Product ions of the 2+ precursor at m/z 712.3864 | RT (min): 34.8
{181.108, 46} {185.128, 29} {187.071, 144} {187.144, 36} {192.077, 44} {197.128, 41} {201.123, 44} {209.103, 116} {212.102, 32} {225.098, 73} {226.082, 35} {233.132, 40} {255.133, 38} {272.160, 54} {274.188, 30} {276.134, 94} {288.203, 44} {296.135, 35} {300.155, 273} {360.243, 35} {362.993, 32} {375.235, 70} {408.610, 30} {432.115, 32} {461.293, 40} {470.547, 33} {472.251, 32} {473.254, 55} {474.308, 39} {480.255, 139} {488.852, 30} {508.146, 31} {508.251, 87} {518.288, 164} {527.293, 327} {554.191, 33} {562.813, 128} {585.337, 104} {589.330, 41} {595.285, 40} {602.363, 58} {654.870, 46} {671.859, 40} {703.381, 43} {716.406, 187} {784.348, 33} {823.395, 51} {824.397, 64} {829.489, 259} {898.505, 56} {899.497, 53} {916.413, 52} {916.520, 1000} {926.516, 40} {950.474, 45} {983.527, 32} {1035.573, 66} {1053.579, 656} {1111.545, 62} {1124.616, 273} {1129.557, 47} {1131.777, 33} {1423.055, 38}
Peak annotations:
y2 +VR 274.19
y3 +T 375.24
y4 +V 474.31
y5 +Q 602.36
y6 +N 716.41
y7 +L 829.49
y8 +S 916.52
y9 +H 1053.58
y9²⁺ 527.29
y10 +A 1124.62
y10²⁺ 562.81
y12²⁺ +AL 654.87
b2 +DA 187.07
b3 +L 300.16
b5 +AH 508.25
b6 +S 595.29
b9 +LNQ 950.47
y5-NH3 585.34
y8-H2O 898.51
y8-NH3 899.50
y9-H2O 1035.57
y9-H2O²⁺ 518.29
a3 272.16
a5 480.26
prec-H2O²⁺ 703.38
int AH-CO 181.11
int AL 185.13
int SL 201.12
int AH 209.10
int HS 225.10
int AHS 296.14
Proposed peptide: DALAHSLNQVTVR
Reliability: 0.99
Alternatives: none close
Formula: C60H102N20O20
Matched intensity: 78%
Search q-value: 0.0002
From protein: Penicillin-binding protein 1 (ponA, Q8KFZ4)
Residues: 470-482
Measured neutral mass: 1422.758 Da

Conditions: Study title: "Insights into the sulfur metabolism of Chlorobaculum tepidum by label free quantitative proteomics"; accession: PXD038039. The sample was prepared from Chlorobaculum tepidum TLS. Recorded for this sample: material: extracellular sulfur globules; time: 40 hours post incubation. Proteolysis was carried out with trypsin. Precursor fragmentation: HCD.